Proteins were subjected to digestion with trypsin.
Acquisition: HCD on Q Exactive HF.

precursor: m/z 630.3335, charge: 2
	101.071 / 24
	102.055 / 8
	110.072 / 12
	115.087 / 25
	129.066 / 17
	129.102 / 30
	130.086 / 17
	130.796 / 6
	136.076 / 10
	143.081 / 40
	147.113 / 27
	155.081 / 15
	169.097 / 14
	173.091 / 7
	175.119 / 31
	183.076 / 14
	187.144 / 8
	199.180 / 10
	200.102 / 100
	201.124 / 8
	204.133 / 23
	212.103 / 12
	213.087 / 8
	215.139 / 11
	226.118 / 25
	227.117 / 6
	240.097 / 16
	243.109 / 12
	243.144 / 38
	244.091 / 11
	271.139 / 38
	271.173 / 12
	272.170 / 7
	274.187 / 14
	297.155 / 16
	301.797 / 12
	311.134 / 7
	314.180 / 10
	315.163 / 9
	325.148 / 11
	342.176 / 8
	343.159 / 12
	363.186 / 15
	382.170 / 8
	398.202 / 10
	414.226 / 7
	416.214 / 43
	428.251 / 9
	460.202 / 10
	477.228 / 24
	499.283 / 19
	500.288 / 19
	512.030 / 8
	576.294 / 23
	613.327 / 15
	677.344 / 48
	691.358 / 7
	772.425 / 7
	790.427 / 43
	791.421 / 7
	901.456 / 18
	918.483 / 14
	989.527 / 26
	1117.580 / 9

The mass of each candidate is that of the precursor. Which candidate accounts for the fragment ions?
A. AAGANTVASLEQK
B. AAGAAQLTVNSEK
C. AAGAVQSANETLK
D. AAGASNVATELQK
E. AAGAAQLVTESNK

B
Tally of matched b and y ions: 6 for A, 13 for B, 6 for C, 6 for D and 11 for E.

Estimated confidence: 99%
Ion assignments: 101.07 is immonium Q | 102.06 is immonium E | 115.09 is a2 | 129.07 is internal AG | 129.10 is y1-H2O | 130.09 is y1-NH3 | 143.08 is b2 | 147.11 is y1 | 187.14 is internal LT-CO | 200.10 is b3 | 201.12 is internal TV | 215.14 is internal LT | 243.14 is a4 | 271.14 is b4 | 297.16 is internal TVN-H2O | 314.18 is a5 | 315.16 is internal TVN | 342.18 is b5 | 363.19 is y3 | 428.25 is internal LTVN | 460.20 is y4-NH3 | 477.23 is y4 | 576.29 is y5 | 677.34 is y6 | 772.43 is y7-H2O | 790.43 is y7 | 901.46 is y8-NH3 | 918.48 is y8 | 989.53 is y9 | 1117.58 is y11